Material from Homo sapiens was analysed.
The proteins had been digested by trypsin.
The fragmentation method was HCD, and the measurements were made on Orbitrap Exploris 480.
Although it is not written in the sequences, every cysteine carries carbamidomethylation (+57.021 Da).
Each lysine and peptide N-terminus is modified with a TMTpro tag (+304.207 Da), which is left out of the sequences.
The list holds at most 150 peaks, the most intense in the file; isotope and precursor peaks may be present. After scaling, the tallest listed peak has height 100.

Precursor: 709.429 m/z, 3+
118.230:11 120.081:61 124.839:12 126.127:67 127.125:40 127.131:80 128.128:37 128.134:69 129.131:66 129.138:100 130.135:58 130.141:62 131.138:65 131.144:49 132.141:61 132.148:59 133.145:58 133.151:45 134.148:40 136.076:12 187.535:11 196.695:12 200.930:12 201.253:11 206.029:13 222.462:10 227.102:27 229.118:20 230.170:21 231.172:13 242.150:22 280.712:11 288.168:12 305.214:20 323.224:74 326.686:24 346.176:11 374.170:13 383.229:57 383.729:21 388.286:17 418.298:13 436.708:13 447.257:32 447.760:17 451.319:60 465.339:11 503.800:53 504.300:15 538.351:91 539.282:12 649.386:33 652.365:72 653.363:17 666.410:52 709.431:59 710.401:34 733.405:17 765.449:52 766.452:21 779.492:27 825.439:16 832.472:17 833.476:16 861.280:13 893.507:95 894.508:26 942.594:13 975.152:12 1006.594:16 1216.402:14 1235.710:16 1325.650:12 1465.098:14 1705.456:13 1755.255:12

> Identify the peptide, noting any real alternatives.
M[Oxidation]SLLQLVEILQSK (firm, 99%)

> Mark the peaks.
tag reporter 129.138
b5 893.507
y2 538.351
tag reporter 127.131
b3 652.365
tag reporter 128.134
tag reporter 126.127
tag reporter 129.131
tag reporter 131.138
tag reporter 130.141
tag reporter 132.141
y1 451.319
precursor^3 709.431
tag reporter 132.148
tag reporter 133.145
tag reporter 130.135
y3 666.410
b4 765.449
tag reporter 131.144
tag reporter 133.151
tag reporter 134.148
tag reporter 127.125
tag reporter 128.128
y3-NH3 649.386
y4 779.492
b5 iso1 894.508
b4 iso1 766.452
cleaved tag 305.214
b3 iso1 653.363
b6 1006.594
b6-CH4SO 942.594
b2 539.282

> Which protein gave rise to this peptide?
Unconventional myosin-Ic (MYO1C, O00159), residues 606 to 618.

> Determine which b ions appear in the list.
b2, b3, b4, b5 and b6.

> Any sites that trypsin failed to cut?
Zero missed sites.